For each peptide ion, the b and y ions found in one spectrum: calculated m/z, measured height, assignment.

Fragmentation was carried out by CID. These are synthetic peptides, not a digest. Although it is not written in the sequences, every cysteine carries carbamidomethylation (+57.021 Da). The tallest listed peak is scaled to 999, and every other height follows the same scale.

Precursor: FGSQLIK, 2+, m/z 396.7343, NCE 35
147.113	256	y1
205.097	488	b2
260.197	232	y2
292.129	70	b3
373.281	139	y3
420.188	46	b4
501.340	93	y4
533.272	139	b5
588.372	953	y5
645.393	999	y6
646.356	720	b6

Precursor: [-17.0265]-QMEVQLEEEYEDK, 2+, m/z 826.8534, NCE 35
243.080	30	b2
262.140	70	y2
372.122	290	b3
391.182	120	y3
471.191	519	b4
527.732	90	y8^2+
554.246	340	y4
599.249	529	b5
641.296	330	y10^2+
683.288	310	y5
705.817	200	y11^2+
712.333	969	b6
771.337	190	y12^2+
812.331	689	y6
841.376	240	b7
941.373	999	y7
970.419	290	b8
1054.458	989	y8
1099.461	300	b9
1182.516	749	y9
1262.525	150	b10
1281.584	90	y10
1391.567	110	b11
1410.627	30	y11
1506.594	140	b12

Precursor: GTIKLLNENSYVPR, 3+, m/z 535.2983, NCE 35
175.119	167	y1
267.655	42	y4^2+
272.160	832	b3
311.171	125	y5^2+
368.193	125	y6^2+
371.240	999	y3
400.255	125	b4
432.714	125	y7^2+
435.258	708	b8^2+
489.736	333	y8^2+
492.280	583	b9^2+
513.340	458	b5
546.278	167	y9^2+
602.820	83	y10^2+
617.327	416	b11^2+
621.336	708	y5
626.424	583	b6
666.867	375	y11^2+
715.388	458	b13^2+
723.409	375	y12^2+
735.378	291	y6
740.466	333	b7
773.933	42	y13^2+
869.509	333	b8
983.552	83	b9

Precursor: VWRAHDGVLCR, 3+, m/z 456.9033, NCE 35
175.119	40	y1
224.620	40	y3^2+
274.155	10	y4^2+
286.155	60	b2
325.680	569	b5^2+
335.150	160	y2
360.179	30	y6^2+
383.193	979	b6^2+
411.704	430	b7^2+
428.708	80	y7^2+
442.256	70	b3
448.234	919	y3
461.238	80	b8^2+
513.293	60	b4
517.780	90	b9^2+
542.277	290	y9^2+
547.302	160	y4
597.795	20	b10^2+
604.324	689	y5
635.317	999	y10^2+
650.352	160	b5
719.350	430	y6
765.379	20	b6
822.401	40	b7
921.469	20	b8

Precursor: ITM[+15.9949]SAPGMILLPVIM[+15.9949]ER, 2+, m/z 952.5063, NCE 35
451.197	30	y3
520.244	130	b5
564.281	30	y4
692.888	50	y12^2+
728.407	10	y13^2+
760.402	739	y6
805.358	50	b8
845.440	40	y15^2+
873.486	250	y7
895.964	20	y16^2+
918.442	110	b9
986.570	240	y8
1031.526	140	b10
1099.654	140	y9
1144.610	320	b11
1230.695	40	y10
1241.663	20	b12
1287.716	20	y11
1340.732	20	b13
1384.769	999	y12
1453.816	20	b14
1455.806	20	y13
1542.838	20	y14
1729.894	20	b16